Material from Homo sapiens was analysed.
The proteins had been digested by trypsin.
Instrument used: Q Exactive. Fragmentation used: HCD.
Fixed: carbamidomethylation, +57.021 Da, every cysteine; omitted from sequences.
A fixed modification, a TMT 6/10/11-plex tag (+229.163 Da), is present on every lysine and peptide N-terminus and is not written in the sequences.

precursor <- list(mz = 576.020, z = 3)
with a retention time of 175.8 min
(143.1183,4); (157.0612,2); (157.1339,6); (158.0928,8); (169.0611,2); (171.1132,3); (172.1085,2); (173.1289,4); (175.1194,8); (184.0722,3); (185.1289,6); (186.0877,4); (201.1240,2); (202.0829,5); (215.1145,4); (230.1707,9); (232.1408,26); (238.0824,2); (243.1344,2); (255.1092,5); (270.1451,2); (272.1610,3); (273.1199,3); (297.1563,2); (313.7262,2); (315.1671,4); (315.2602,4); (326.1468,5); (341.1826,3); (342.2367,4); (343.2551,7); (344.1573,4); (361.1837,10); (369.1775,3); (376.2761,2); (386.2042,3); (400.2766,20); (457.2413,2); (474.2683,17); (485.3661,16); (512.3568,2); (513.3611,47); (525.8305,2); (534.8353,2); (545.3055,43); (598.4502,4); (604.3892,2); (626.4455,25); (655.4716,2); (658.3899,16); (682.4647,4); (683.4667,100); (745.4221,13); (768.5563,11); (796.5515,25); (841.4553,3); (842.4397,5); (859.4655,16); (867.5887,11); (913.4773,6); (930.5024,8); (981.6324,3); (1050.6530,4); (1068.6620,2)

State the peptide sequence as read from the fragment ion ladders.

Neutral mass 1725.038 Da (precursor m/z 576.020, 3+).

y fragments, read from the C-terminus, starting with one water and one proton (19.018):
y1 175.1194: +156.1016 = R
y2 232.1408: +57.0214 = G
y3 361.1837: +129.0429 = E
y4 474.2683: +113.0846 = L/I
y5 545.3055: +71.0372 = A
y6 658.3899: +113.0844 = L/I
y7 745.4221: +87.0322 = S
y8 859.4655: +114.0434 = N
y9 930.5024: +71.0369 = A
Spacing between the final y ion and MH+: 795.54 = residues not identified by this step

b series, read from the N-terminus, starting from a proton (1.007):
b1 343.2551: +342.2478 = L/I with the terminal +229.16
b2 400.2766: +57.0215 = G
b3 513.3611: +113.0845 = L/I
b4 626.4455: +113.0844 = L/I
b5 683.4667: +57.0212 = G
b6 796.5515: +113.0848 = L/I
b7 867.5887: +71.0372 = A
b8 981.6324: +114.0437 = N
b9 1068.6620: +87.0296 = S

For the matched peptide, LGLLGLANSLAIEGR, the calculated mass is 1725.035 Da. Caveat: nothing in these steps tells L from I.

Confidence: almost certain
Fragment annotation: 143.1183 = internal GL-CO | 157.1339 = internal LA-CO | 158.0928 = y(1)-NH3 | 171.1132 = internal GL | 173.1289 = internal SL-CO | 175.1194 = y(1) | 184.0722 = internal NS-H2O | 185.1289 = internal LA | 186.0877 = internal AN | 201.1240 = internal SL | 202.0829 = internal NS | 215.1145 = y(2)-NH3 | 230.1707 = whole tag | 232.1408 = y(2) | 243.1344 = internal IE | 255.1092 = internal ANS-H2O | 272.1610 = internal SLA | 273.1199 = internal ANS | 297.1563 = internal NSL-H2O | 315.1671 = internal NSL | 315.2602 = a(1) | 343.2551 = b(1) | 344.1573 = y(3)-NH3 | 361.1837 = y(3) | 386.2042 = internal LANS | 400.2766 = b(2) | 457.2413 = y(4)-NH3 | 474.2683 = y(4) | 485.3661 = a(3) | 513.3611 = b(3) | 545.3055 = y(5) | 598.4502 = a(4) | 626.4455 = b(4) | 655.4716 = a(5) | 658.3899 = y(6) | 683.4667 = b(5) | 745.4221 = y(7) | 768.5563 = a(6) | 796.5515 = b(6) | 841.4553 = y(8)-H2O | 842.4397 = y(8)-NH3 | 859.4655 = y(8) | 867.5887 = b(7) | 913.4773 = y(9)-NH3 | 930.5024 = y(9) | 981.6324 = b(8) | 1050.6530 = b(9)-H2O | 1068.6620 = b(9)